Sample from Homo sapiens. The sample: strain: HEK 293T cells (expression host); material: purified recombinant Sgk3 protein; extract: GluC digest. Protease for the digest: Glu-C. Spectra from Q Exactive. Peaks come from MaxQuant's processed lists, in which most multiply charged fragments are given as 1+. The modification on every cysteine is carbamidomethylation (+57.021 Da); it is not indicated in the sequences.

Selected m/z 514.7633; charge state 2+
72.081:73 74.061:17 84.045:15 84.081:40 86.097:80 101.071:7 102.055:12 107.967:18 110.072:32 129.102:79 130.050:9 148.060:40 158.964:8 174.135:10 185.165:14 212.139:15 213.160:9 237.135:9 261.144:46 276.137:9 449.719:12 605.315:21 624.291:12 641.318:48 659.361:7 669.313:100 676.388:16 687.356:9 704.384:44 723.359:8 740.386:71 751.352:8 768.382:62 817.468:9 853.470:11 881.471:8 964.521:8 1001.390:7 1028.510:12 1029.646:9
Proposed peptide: M(+15.99)KQQHVIE
Chance of being right: 0.90
Lower-ranked matches: MKQQH(+15.99)VIE (0.05)
The site of the modification is ambiguous.
Monoisotopic mass: 1027.5121 Da
Backbone bonds with an ion: 4 of 7
Protein: T-complex protein 1 subunit epsilon (CCT5, P48643)
Stretches of unproven order: M1-K2, Q3-H5
Explained peaks, taking the likeliest candidate:
m/z 72.081: imm. V
m/z 84.045: imm. E-H2O
m/z 84.081: imm. K-NH3
m/z 86.097: imm. L/I
m/z 101.071: imm. Q
m/z 102.055: imm. E
m/z 110.072: imm. H
m/z 130.050: y1-H2O
m/z 148.060: y1
m/z 185.165: internal VI-CO
m/z 212.139: b2-CH4SO
m/z 213.160: internal VI
m/z 237.135: internal HV
m/z 261.144: y2
m/z 276.137: b2
m/z 605.315: b5-CH4SO
m/z 641.318: a5
m/z 669.313: b5
m/z 704.384: b6-CH4SO
m/z 740.386: a6
m/z 751.352: b6-NH3
m/z 768.382: b6
m/z 817.468: b7-CH4SO
m/z 853.470: a7
m/z 881.471: b7